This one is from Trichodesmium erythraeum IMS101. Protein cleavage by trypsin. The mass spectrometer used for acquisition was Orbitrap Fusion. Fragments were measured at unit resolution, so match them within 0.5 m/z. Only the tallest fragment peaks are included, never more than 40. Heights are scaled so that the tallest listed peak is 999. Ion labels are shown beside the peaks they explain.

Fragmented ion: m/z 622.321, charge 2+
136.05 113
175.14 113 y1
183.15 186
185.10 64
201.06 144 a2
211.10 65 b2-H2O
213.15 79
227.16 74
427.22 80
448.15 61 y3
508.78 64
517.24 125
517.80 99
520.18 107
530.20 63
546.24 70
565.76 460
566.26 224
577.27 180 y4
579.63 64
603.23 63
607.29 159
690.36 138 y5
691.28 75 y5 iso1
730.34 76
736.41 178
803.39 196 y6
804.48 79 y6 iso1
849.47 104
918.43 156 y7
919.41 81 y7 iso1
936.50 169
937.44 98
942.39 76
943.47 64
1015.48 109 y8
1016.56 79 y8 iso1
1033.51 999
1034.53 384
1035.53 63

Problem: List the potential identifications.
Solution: DLPDLIEC[+57.0215]LR
Chance of being right: 99%
Next best: none found

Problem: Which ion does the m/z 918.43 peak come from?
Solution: Ion: y7. m/z: 918.43. Corresponds to the last 7 residues (DLIECLR), charge 1+.

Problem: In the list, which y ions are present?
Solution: y1, y3, y4, y5, y6, y7 and y8.